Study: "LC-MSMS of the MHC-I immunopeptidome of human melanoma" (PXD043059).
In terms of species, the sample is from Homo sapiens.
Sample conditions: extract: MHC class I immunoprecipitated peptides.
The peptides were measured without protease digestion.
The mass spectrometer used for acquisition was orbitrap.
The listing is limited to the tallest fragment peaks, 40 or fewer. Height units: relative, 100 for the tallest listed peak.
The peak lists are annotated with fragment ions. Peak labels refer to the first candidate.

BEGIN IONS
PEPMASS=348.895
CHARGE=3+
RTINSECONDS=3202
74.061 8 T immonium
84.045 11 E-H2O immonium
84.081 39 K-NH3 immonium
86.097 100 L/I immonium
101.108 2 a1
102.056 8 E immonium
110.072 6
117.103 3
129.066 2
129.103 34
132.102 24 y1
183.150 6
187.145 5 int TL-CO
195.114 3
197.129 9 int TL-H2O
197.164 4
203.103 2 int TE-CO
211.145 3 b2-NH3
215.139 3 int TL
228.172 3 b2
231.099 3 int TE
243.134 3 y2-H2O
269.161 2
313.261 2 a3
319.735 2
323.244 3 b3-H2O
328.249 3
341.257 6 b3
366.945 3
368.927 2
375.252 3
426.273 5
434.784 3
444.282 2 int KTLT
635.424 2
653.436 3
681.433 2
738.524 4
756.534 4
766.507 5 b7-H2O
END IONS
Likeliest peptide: KVIKTLTEI
Confidence: probable
PTMs: none
Formula: C48H89N11O14
Share of listed intensity explained: 71%
Bonds covered: 3 of 8
Organism: Homo sapiens